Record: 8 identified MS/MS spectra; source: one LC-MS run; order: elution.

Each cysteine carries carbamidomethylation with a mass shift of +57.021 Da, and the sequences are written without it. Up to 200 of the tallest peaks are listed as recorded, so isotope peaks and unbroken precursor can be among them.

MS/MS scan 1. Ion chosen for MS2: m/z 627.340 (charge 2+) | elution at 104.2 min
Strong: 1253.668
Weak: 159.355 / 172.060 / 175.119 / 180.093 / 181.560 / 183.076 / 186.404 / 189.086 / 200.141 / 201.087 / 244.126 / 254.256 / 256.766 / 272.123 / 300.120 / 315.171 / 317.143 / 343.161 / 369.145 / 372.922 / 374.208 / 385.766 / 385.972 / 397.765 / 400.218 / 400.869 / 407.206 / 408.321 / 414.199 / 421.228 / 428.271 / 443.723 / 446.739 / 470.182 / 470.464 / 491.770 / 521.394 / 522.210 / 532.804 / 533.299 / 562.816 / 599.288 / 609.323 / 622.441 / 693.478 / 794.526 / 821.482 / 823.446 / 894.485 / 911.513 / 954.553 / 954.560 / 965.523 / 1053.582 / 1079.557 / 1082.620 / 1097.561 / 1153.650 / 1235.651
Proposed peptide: [Acetyl]-SAAAANANLPRR (confidence 90%)
PTMs: acetylation on the N-terminus | Taxon: Physcomitrium patens | Order not shown by the fragments: N6-A7, N8-L9, P10-R11
Fragment matches: 175.12 (y1 +R), 428.27 (y3 +PR), 911.51 (y8), 1053.58 (y10 +AA), 562.82 (y11²⁺ +A), 201.09 (b2 +[Acetyl]-SA), 272.12 (b3 +A), 343.16 (b4 +A), 414.20 (b5 +A), 599.29 (b7 +NA), 1079.56 (b11), 823.45 (y7-NH3), 894.49 (y8-NH3), 965.52 (y9-NH3), 183.08 (b2-H2O), 244.13 (a3), 1253.67 (parent)

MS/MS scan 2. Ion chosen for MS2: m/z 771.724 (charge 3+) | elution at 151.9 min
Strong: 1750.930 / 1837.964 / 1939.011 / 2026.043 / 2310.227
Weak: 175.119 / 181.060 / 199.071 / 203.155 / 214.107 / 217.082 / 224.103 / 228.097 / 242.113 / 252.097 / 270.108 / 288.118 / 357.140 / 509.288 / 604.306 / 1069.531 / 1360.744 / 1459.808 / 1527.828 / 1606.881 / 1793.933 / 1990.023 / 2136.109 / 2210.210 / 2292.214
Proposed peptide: [Acetyl]-SSASTSGSFVLTEPQHPVAGRR (confidence 90%)
PTMs: acetylation on the N-terminus | Taxon: Physcomitrium patens | Order not shown by the fragments: S1-S2, G7-S8, L11-E13, P14-R21
Fragment matches: 175.12 (y1 +R), 509.29 (y9²⁺), 1360.74 (y12 +LTE), 1459.81 (y13 +V), 1606.88 (y14 +F), 1750.93 (y16 +GS), 1837.96 (y17 +S), 1939.01 (y18 +T), 2026.04 (y19 +S), 217.08 (b2 +[Acetyl]-SS), 288.12 (b3 +A), 199.07 (b2-H2O), 270.11 (b3-H2O), 357.14 (b4-H2O)

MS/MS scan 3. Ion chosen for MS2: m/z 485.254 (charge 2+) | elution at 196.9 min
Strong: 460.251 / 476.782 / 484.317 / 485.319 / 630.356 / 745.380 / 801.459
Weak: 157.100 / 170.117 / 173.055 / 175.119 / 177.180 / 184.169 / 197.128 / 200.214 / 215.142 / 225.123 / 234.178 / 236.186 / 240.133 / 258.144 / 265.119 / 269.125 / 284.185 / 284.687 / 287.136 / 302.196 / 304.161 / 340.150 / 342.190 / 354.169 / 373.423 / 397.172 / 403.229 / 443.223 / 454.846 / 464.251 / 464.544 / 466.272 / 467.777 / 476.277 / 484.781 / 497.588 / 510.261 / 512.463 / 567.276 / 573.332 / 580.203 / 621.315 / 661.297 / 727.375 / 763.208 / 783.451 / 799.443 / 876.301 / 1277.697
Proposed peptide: [Gln->pyro-Glu]-QIDGLGVER (confidence 99%)
PTMs: cyclisation to pyroglutamate on the N-terminus | Taxon: Physcomitrium patens | Order not shown by the fragments: Q1-I2
Fragment matches: 175.12 (y1 +R), 304.16 (y2 +E), 403.23 (y3 +V), 460.25 (y4 +G), 573.33 (y5 +L), 630.36 (y6 +G), 745.38 (y7 +D), 225.12 (b2 +[Gln->pyro-Glu]-QI), 340.15 (b3 +D), 397.17 (b4 +G), 567.28 (b6 +LG), 287.14 (y2-NH3), 443.22 (y4-NH3), 727.38 (y7-H2O), 197.13 (a2), 173.06 (internal DG)

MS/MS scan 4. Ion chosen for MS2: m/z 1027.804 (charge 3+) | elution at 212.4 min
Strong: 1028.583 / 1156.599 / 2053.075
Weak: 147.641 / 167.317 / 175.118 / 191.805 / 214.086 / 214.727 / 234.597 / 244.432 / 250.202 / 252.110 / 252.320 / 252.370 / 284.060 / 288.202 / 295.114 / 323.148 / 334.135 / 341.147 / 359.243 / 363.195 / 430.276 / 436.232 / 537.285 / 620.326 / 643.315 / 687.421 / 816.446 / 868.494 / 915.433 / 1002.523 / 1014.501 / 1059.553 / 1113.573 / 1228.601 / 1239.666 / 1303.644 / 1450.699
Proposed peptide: NHAITTGGYVVDGCGEFM[Oxidation]PGGEEGTVAALR (confidence 90%)
PTMs: oxidation on M18 | Taxon: Physcomitrium patens | Order not shown by the fragments: N1-H2, T6-Y9, C14-E16, G21-E23, G24-V26
Fragment matches: 175.12 (y1 +R), 288.20 (y2 +L), 359.24 (y3 +A), 430.28 (y4 +A), 687.42 (y7 +GTV), 1002.52 (y10 +GEE), 1059.55 (y11 +G), 1156.60 (y12 +P), 1303.64 (y13 +M[Oxidation]), 1450.70 (y14 +F), 252.11 (b2 +NH), 323.15 (b3 +A), 436.23 (b4 +I), 537.29 (b5 +T), 915.43 (b9), 1014.50 (b10 +V), 1113.57 (b11 +V), 1228.60 (b12 +D), 643.32 (b13²⁺ +G), 620.33 (b6-H2O), 295.11 (internal FM[Oxidation]), 341.15 (internal PGGE)

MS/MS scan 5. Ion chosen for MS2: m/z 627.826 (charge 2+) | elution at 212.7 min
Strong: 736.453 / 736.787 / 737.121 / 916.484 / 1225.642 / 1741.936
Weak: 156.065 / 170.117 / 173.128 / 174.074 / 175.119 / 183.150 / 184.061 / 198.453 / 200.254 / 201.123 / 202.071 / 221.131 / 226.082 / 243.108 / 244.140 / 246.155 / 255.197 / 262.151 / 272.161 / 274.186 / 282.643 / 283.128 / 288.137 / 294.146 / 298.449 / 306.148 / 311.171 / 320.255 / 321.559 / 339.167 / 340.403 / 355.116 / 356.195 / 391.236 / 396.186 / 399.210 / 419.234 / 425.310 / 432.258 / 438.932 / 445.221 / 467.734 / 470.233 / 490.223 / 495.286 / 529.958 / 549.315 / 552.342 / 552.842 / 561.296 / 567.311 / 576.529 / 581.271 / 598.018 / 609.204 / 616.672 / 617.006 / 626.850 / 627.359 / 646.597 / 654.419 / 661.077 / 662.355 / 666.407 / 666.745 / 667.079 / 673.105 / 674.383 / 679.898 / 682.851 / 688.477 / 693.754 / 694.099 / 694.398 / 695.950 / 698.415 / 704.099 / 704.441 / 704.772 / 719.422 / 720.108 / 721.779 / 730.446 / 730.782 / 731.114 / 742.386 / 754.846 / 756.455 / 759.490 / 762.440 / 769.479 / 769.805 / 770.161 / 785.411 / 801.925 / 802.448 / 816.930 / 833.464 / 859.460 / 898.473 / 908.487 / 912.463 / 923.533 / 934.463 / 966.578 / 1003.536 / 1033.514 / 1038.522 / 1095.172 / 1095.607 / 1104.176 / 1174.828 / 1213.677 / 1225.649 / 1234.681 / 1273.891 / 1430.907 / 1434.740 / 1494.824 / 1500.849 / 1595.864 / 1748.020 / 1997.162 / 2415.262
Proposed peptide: [Gln->pyro-Glu]-QNIGGQLEGLSR (confidence 90%)
PTMs: cyclisation to pyroglutamate on the N-terminus | Taxon: Physcomitrium patens | Order not shown by the fragments: Q1-N2, G9-L10
Fragment matches: 175.12 (y1 +R), 262.15 (y2 +S), 432.26 (y4 +GL), 561.30 (y5 +E), 674.38 (y6 +L), 802.45 (y7 +Q), 859.46 (y8 +G), 916.48 (y9 +G), 226.08 (b2 +[Gln->pyro-Glu]-QN), 339.17 (b3 +I), 396.19 (b4 +G), 581.27 (b6 +GQ), 244.14 (y2-H2O), 785.41 (y7-NH3), 898.47 (y9-H2O), 311.17 (a3)

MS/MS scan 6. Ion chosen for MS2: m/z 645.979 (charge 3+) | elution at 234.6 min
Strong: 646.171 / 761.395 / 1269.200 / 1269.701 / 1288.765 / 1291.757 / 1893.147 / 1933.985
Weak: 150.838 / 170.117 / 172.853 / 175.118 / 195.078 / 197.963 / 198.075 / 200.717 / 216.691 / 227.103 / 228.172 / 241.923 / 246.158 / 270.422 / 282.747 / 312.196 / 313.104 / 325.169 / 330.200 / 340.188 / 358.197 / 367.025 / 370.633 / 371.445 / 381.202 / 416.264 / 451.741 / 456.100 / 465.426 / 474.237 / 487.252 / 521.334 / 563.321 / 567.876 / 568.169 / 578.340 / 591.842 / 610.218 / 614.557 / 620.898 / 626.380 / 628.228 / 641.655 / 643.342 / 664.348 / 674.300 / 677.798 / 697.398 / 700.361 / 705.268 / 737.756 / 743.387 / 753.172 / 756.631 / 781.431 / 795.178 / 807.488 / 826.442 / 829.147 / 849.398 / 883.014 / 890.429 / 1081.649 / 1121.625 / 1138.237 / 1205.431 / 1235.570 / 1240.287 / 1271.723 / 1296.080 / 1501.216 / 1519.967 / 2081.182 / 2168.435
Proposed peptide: [Acetyl]-TTLLETSEEEPTM[Oxidation]AVAR (confidence 90%)
PTMs: acetylation on the N-terminus and oxidation on M13 | Order not shown by the fragments: T1-L3, L4-T6, S7-E9, T12-M13, A14-V15
Fragment matches: 175.12 (y1 +R), 246.16 (y2 +A), 416.26 (y4 +AV), 664.35 (y6 +TM[Oxidation]), 761.40 (y7 +P), 381.20 (y7²⁺), 890.43 (y8 +E), 1235.57 (y11 +SEE), 358.20 (b3 +[Acetyl]-TTL), 697.40 (y7-CH4SO), 743.39 (y7-H2O), 826.44 (y8-CH4SO), 227.10 (b2-H2O), 340.19 (b3-H2O), 330.20 (a3)

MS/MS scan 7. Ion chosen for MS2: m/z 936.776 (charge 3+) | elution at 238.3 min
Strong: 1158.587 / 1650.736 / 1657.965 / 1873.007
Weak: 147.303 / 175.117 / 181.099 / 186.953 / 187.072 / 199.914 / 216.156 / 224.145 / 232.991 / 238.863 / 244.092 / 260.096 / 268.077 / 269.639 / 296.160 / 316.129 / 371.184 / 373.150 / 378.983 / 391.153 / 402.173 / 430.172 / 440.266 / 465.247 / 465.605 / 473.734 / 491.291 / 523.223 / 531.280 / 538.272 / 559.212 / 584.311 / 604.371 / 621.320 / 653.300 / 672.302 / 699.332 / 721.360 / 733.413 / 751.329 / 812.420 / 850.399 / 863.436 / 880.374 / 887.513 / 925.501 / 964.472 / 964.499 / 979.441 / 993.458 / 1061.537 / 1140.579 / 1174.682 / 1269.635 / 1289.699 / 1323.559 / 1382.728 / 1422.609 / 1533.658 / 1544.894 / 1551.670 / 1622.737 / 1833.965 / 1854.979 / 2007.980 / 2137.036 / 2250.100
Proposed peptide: [Gln->pyro-Glu]-QGFGGELEEGAQHVEVPPTPIDPHER (confidence 90%)
PTMs: cyclisation to pyroglutamate on the N-terminus | Taxon: Physcomitrium patens | Order not shown by the fragments: Q1-F3, E9-H13, P20-I21, P23-E25
Fragment matches: 175.12 (y1 +R), 538.27 (y4 +PHE), 269.64 (y4²⁺), 653.30 (y5 +D), 863.44 (y7 +PI), 964.47 (y8 +T), 1061.54 (y9 +P), 1158.59 (y10 +P), 2007.98 (y18), 2137.04 (y19 +E), 2250.10 (y20 +L), 316.13 (b3 +[Gln->pyro-Glu]-QGF), 373.15 (b4 +G), 430.17 (b5 +G), 559.21 (b6 +E), 672.30 (b7 +L), 1323.56 (b13), 1422.61 (b14 +V), 1551.67 (b15 +E), 1650.74 (b16 +V), 473.73 (y8-H2O²⁺), 1140.58 (y10-H2O), 1533.66 (b15-H2O), 1622.74 (a16), 187.07 (internal GE), 244.09 (internal GGE), 296.16 (internal PPT), 465.25 (internal HVEV), 621.32 (internal PPTPID)

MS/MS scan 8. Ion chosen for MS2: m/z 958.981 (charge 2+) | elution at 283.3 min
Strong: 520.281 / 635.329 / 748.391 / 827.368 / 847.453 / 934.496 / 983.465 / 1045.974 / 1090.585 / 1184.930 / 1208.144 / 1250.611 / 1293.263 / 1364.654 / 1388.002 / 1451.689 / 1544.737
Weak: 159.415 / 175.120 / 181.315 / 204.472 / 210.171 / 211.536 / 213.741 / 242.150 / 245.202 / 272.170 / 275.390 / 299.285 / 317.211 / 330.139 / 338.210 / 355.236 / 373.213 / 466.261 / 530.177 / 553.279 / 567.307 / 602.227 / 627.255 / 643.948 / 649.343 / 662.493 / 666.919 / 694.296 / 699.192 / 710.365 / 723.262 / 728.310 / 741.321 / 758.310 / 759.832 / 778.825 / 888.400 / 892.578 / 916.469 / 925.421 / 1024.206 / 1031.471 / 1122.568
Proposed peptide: [Gln->pyro-Glu]-QLLQSNCGVSVLDFTPR (confidence 99%)
PTMs: cyclisation to pyroglutamate on the N-terminus | Taxon: Physcomitrium patens | Order not shown by the fragments: Q1-L3, G8-V9, L12-D13
Fragment matches: 175.12 (y1 +R), 272.17 (y2 +P), 373.21 (y3 +T), 520.28 (y4 +F), 748.39 (y6 +LD), 847.45 (y7 +V), 934.50 (y8 +S), 1090.59 (y10 +GV), 1250.61 (y11 +C), 1364.65 (y12 +N), 1451.69 (y13 +S), 338.21 (b3 +[Gln->pyro-Glu]-QLL), 466.26 (b4 +Q), 827.37 (b7 +SNC), 983.47 (b9 +GV), 1544.74 (b14), 242.15 (internal LQ), 330.14 (internal QSN)

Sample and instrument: Sample species: Physcomitrium patens. The protein sample was treated with trypsin for digestion. Data acquired on LTQ Orbitrap Velos.